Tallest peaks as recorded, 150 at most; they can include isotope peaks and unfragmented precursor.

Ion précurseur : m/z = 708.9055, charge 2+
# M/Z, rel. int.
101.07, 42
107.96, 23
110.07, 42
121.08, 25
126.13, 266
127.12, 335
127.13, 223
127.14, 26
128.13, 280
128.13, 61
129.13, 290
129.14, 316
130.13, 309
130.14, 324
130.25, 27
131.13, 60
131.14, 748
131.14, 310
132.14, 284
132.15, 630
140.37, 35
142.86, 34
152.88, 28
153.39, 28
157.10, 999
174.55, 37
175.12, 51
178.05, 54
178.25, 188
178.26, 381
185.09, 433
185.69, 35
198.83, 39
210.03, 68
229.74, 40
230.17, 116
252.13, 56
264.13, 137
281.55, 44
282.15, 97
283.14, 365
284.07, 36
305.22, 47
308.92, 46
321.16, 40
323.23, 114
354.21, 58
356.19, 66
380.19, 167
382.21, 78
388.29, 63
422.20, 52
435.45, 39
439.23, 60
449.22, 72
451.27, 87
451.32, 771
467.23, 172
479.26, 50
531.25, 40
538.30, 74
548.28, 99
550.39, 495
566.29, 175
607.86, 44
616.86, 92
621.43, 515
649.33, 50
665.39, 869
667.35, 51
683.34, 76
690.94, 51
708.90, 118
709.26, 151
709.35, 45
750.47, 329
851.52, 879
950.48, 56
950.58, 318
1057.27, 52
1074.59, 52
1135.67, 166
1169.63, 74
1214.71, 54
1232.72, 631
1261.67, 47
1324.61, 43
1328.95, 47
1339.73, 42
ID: SPPGQVTEAVK[+304.2071] (firm)
Formula: C56[13C]7H106N14[15N]2O20; Calculated mass: 1415.7945 Da; Precursor error: +1.4 ppm; Explained intensity: 83%; Residues whose order the peaks leave open: G4-Q5
Peaks accounted for: 101.07 is imm(Q), 126.13 is reporter ion, 127.12 is reporter ion, 127.13 is reporter ion, 127.14 is reporter ion, 128.13 is reporter ion, 128.13 is reporter ion, 129.13 is reporter ion, 129.14 is reporter ion, 130.13 is reporter ion, 130.14 is reporter ion, 131.13 is reporter ion, 131.14 is reporter ion, 131.14 is reporter ion, 132.14 is reporter ion, 132.15 is reporter ion, 157.10 is a2, 185.09 is b2, 252.13 is int. PPG, 264.13 is b3-H2O, 282.15 is b3, 283.14 is int. PGQ, 305.22 is whole tag, 321.16 is b4-H2O, 380.19 is int. PPGQ, 382.21 is int. PGQV, 439.23 is a5, 449.22 is b5-H2O, 451.32 is y1, 467.23 is b5, 479.26 is int. PPGQV, 538.30 is a6, 548.28 is b6-H2O, 550.39 is y2, 566.29 is b6, 607.86 is y9-H2O++, 616.86 is y9++, 621.43 is y3, 649.33 is b7-H2O, 665.39 is y10++, 667.35 is b7, 708.90 is p++, 750.47 is y4, 851.52 is y5, 950.58 is y6, 1135.67 is y8, 1214.71 is y9-H2O, 1232.72 is y9

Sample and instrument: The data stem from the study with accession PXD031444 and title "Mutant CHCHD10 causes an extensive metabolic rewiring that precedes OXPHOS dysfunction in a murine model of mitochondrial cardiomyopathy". Organism: Mus musculus. The sample: material: heart. Protein cleavage by trypsin. Fragmentation: HCD; instrument: Orbitrap Fusion Lumos.